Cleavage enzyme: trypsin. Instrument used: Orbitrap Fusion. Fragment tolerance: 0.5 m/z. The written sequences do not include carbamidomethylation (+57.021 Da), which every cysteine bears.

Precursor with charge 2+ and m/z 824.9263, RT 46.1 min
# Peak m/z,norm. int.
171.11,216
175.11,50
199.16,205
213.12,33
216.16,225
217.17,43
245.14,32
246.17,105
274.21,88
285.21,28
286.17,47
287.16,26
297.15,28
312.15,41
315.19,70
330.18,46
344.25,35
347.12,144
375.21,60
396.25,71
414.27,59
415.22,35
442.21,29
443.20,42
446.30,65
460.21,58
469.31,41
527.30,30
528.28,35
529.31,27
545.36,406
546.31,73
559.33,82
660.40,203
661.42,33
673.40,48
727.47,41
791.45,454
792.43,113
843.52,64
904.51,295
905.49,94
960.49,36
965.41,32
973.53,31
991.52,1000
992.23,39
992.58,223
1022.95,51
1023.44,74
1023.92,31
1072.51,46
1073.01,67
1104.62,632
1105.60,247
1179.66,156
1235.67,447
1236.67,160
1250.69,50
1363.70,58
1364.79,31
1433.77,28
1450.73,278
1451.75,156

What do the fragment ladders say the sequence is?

The 2+ precursor at m/z 824.9263 corresponds to a neutral mass of 1647.838 Da.

With water plus a proton (19.018) as the starting point, the y ladder from the C-terminus reads:
y1 175.11: +156.09 = R
y2 246.17: +71.06 = A
y3 375.21: +129.04 = E
y ion 660.40: +285.19 = a gap (could be E + R, or V + W, in either order)
y ion 791.45: +131.05 = M
y ion 904.51: +113.06 = L/I
y ion 991.52: +87.01 = S
y ion 1104.62: +113.10 = L/I
y ion 1235.67: +131.05 = M
y ion 1363.70: +128.03 = K/Q
y ion 1450.73: +87.03 = S
The gap from the last y ion to the whole peptide (MH+) is 198.12, which corresponds to a gap (could be P + T, or V + V, in either order)

Here is the b series, read from the N-terminus and starting from a proton (1.007):
b2 199.16: +198.15 = a gap (could be P + T, or V + V, in either order)
b3 286.17: +87.01 = S
b4 414.27: +128.10 = K/Q

So far the sequence reads (198.15 Da)S(K/Q)MLSLM(285.19 Da)EAR, with masses in place of the unread parts. L stands for leucine or isoleucine, which have the same mass.

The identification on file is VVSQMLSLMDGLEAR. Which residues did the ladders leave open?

VV weighs 198.137, for the gap of 198.15.
DGL weighs 285.132, for the gap of 285.19.
Total: 1647.832 Da calculated, 1647.838 Da from the precursor.

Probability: 99%
Identified fragments:
171.11 → a2
175.11 → y1
199.16 → b2
246.17 → y2
286.17 → b3
375.21 → y3
414.27 → b4
528.28 → b5-NH3
545.36 → y5 or b5
660.40 → y6
661.42 → y6 iso1
673.40 → y12-H2O++
727.47 → b7-H2O
791.45 → y7
792.43 → y7 iso1
904.51 → y8
905.49 → y8 iso1
973.53 → y9-H2O
991.52 → y9
1104.62 → y10
1105.60 → y10 iso1
1235.67 → y11
1236.67 → y11 iso1
1363.70 → y12
1364.79 → y12 iso1
1433.77 → y13-NH3
1450.73 → y13
1451.75 → y13 iso1